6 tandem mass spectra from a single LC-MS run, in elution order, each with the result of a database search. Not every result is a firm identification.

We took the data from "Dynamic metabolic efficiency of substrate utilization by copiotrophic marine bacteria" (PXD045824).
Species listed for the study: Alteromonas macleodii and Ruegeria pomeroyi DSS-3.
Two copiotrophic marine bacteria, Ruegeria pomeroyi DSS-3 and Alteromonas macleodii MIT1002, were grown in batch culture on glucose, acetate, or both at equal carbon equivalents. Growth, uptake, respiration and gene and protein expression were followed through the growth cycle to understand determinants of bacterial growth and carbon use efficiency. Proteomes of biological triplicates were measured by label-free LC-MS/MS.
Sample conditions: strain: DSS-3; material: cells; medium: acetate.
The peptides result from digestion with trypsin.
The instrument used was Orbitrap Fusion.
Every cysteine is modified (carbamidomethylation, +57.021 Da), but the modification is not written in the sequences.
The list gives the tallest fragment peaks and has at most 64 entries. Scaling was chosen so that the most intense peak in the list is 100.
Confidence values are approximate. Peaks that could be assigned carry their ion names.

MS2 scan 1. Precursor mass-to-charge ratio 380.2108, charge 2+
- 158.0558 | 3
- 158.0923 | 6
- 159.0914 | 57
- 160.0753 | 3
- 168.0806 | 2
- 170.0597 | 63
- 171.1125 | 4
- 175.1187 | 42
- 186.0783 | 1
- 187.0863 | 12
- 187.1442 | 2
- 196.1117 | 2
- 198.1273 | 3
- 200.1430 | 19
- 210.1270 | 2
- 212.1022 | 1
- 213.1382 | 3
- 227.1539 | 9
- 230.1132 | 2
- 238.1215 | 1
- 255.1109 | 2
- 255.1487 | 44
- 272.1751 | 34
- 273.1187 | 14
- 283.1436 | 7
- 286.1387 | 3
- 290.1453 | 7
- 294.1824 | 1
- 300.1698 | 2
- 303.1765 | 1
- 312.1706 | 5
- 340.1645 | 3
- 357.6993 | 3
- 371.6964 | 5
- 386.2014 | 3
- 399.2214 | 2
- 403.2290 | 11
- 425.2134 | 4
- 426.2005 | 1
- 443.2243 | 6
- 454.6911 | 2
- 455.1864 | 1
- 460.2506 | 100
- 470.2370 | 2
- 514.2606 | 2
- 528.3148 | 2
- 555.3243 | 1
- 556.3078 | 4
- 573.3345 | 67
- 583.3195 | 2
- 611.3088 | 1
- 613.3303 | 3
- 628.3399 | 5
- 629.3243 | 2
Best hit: unassigned

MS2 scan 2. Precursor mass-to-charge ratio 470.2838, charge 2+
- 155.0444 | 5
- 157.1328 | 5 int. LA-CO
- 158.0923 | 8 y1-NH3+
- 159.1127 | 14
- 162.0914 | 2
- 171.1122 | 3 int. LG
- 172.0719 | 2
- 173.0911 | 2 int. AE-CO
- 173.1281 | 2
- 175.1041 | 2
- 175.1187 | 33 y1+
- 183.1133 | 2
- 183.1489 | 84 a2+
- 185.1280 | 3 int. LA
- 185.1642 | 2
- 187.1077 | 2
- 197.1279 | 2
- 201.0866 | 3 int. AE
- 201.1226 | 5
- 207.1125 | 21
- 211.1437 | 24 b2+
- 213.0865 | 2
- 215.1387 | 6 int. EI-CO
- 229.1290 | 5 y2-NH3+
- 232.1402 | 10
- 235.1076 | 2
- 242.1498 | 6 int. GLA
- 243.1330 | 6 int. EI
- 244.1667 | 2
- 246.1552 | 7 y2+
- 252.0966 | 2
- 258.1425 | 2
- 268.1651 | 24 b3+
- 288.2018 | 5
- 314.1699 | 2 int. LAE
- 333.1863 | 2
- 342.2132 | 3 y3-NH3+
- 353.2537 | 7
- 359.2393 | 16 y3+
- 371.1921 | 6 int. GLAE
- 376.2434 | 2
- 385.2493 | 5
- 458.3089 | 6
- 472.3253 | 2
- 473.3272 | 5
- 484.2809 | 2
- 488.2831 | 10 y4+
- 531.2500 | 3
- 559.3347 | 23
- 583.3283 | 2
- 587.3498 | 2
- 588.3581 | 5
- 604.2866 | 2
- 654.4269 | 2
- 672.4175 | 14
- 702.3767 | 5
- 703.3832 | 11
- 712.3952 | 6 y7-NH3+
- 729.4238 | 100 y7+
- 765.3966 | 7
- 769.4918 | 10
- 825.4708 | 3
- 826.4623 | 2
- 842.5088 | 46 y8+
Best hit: PLGLAEIAR
Match confidence: fairly confident, 90%

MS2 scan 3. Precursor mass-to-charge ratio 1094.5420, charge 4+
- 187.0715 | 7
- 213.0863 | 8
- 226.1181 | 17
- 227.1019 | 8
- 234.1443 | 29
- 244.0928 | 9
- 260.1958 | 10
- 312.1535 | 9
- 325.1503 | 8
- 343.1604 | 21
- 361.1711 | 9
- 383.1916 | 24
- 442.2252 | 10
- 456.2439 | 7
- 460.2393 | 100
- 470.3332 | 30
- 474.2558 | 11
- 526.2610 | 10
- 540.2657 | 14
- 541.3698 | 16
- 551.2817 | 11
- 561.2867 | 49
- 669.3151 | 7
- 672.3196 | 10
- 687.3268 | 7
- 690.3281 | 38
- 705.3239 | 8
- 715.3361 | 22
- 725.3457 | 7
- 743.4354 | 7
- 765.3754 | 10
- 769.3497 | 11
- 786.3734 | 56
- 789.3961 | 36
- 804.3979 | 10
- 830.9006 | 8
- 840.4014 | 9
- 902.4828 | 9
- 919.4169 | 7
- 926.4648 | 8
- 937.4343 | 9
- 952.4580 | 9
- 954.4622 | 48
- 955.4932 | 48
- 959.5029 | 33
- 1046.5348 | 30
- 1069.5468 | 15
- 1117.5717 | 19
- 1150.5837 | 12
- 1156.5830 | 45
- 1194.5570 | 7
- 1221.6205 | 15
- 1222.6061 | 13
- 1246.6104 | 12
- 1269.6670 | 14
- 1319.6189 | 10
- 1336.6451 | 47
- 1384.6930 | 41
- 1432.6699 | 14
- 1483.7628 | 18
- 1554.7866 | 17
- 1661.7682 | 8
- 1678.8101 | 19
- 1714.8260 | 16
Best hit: no peptide assigned
Seems to contain ions of: SSSVLCAVDISNPDSDAPILK (2+), giving y2+ 260.1958, b4+ 361.1711, y4+ 470.3332, b5+ 474.2558, y5+ 541.3698, b7+ 705.3239, b9+ 919.4169, y10+ 1069.5468, y11+ 1156.5830, y12+ 1269.6670, y13+ 1384.6930, y14+ 1483.7628, y16+ 1714.8260

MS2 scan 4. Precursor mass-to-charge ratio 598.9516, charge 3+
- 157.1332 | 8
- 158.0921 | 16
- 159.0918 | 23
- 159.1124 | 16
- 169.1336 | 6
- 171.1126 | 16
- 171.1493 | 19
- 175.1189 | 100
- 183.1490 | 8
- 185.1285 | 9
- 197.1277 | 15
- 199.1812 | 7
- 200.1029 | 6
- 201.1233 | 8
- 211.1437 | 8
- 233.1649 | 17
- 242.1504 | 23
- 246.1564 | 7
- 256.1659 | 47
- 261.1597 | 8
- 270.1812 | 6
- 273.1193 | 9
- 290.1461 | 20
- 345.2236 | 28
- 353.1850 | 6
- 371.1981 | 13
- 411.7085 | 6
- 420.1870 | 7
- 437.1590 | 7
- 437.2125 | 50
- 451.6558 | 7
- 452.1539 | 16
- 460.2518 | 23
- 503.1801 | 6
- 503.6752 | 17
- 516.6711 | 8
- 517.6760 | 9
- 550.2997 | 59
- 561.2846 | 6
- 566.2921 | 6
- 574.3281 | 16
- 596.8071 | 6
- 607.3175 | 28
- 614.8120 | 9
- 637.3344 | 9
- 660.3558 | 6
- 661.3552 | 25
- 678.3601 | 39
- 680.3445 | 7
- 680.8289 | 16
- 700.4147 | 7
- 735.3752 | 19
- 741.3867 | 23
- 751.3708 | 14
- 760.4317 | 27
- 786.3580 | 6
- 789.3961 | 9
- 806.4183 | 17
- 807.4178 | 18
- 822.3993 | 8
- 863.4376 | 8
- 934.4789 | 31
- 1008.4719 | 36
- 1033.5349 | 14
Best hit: none found
Seems to contain ions of: SVIHEANAEGIAAVVAQQFDVAR (4+), giving y1+ 175.1189, y2+ 246.1564, y3+ 345.2236, y4+ 460.2518, b5+ 566.2921, y5+ 607.3175, b6+ 637.3344, y6+ 735.3752, b7+ 751.3708, y7+ 863.4376, y8+ 934.4789, b10+ 1008.4719

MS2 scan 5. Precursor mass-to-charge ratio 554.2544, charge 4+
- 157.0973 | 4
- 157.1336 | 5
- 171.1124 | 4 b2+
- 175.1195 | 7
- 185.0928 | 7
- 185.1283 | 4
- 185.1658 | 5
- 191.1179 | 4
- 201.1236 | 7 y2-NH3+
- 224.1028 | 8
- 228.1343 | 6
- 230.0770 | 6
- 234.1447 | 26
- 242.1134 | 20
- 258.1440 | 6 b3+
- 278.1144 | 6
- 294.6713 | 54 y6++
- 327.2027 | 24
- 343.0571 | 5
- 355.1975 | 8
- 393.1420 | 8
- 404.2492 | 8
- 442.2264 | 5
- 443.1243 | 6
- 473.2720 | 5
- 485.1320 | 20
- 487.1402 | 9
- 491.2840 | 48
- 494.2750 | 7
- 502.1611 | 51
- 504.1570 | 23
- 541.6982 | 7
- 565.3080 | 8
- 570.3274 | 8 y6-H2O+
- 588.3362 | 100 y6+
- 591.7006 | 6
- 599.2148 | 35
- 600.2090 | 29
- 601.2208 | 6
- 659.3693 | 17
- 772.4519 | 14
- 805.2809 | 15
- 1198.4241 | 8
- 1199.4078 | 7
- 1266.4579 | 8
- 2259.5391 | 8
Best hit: GLSMEERMTVCNMSIEAGAK
Match confidence: tentative, 40%

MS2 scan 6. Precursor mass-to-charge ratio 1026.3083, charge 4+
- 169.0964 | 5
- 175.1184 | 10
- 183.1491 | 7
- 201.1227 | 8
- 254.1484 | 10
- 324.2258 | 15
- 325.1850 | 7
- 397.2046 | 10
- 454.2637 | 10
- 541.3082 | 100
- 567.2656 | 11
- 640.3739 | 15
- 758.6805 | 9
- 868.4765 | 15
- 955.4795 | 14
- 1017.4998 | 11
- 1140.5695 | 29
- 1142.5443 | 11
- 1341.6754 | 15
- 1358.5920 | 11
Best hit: unassigned